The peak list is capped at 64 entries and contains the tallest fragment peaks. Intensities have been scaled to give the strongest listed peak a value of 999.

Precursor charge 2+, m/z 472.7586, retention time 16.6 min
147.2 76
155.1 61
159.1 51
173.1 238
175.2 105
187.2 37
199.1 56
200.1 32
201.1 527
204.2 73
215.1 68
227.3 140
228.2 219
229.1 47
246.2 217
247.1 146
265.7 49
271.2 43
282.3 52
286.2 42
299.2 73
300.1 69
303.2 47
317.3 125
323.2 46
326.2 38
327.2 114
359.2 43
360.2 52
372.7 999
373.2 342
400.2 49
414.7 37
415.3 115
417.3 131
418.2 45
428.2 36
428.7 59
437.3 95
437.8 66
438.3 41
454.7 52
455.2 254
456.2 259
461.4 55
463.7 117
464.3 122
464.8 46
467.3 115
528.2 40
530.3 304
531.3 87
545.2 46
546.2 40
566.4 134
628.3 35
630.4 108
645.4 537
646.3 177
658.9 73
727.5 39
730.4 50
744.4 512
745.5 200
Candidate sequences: {"AEVDLNKR": "near certain"}
Mods: none
Formula: C39H69N13O14
Mass error: -6.4 ppm
Intensity explained: 54%
Bonds covered: 7 of 7
Protein match: 40S ribosomal protein S18 (AB1Y20_019930, A0AB34JVX1)
Protein positions: 49-56
Observed mass: 943.503 Da
Peak assignments: 173.1: a2, 175.2: y1, 201.1: b2, 265.7: y4^2, 286.2: y2-NH3, 303.2: y2, 323.2: y5^2, 372.7: y6^2, 415.3: b4, 417.3: y3, 418.2: y3 isotope, 437.3: y7^2, 463.7: p-H2O^2, 528.2: b5, 530.3: y4, 531.3: y4 isotope, 628.3: y5-NH3, 645.4: y5, 646.3: y5 isotope, 744.4: y6, 745.5: y6 isotope

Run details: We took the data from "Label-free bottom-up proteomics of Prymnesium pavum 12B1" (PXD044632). The material is from Prymnesium parvum. Conditions of this sample: strain: 12B1; material: lyophilized cell pellet; extract: tryptic peptides (urea/SDS lysate). Proteins were cut into peptides with trypsin. Run on Orbitrap Fusion, fragmented with CID. Fragment m/z values are accurate only to about 0.5.